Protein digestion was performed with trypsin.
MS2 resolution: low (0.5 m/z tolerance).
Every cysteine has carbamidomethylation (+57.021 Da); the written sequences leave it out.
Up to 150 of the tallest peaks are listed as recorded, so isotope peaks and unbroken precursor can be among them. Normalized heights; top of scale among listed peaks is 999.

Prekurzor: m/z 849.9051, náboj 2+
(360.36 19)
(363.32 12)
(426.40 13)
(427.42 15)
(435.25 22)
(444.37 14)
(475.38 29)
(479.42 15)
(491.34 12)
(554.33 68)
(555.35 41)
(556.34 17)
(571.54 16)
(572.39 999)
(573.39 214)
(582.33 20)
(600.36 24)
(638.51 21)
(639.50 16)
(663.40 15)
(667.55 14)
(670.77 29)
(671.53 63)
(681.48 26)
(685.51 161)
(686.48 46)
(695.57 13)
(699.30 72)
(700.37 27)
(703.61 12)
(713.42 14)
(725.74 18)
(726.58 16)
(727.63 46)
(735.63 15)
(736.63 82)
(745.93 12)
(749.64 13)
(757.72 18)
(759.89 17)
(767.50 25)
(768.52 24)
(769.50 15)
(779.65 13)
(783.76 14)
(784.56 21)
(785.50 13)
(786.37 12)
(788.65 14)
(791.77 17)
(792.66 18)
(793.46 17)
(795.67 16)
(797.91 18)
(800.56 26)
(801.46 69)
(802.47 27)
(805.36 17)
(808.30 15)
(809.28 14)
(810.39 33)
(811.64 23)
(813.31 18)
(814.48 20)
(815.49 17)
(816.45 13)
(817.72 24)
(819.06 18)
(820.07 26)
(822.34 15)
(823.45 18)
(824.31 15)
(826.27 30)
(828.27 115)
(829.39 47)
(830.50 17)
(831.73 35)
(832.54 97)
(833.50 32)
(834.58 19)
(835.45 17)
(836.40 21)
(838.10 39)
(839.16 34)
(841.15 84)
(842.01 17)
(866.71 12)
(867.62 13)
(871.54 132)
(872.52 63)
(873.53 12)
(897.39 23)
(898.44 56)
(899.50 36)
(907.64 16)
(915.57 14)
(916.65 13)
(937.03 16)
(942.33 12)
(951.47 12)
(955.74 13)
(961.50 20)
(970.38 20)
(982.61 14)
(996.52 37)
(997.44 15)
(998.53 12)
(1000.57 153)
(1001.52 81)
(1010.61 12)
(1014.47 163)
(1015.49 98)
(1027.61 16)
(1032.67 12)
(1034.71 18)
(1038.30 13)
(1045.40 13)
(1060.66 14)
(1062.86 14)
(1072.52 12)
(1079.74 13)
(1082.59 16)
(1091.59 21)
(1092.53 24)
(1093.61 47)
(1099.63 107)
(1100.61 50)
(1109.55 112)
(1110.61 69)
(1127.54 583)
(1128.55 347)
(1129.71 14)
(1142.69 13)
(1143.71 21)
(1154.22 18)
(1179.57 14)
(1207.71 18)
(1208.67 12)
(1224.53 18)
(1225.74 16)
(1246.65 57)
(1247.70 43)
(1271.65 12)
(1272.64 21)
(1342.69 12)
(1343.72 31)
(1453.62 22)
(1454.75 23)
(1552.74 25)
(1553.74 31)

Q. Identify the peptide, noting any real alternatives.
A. EDEFSKMFLKCHK (0.90)

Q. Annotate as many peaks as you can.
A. y4 at 572.39 | b9 at 1127.54 | b9 iso1 at 1128.55 | y4 iso1 at 573.39 | b8 at 1014.47 | y5 at 685.51 | b9-H2O at 1109.55 | a9 at 1099.63 | b8 iso1 at 1015.49 | y6 at 832.54 | prec-H2O++ at 841.15 | y4-H2O at 554.33 | y5 iso1 at 686.48 | b8-H2O at 996.52 | y6 iso1 at 833.50 | b12 at 1552.74 | y11 at 1454.75 | y8 at 1091.59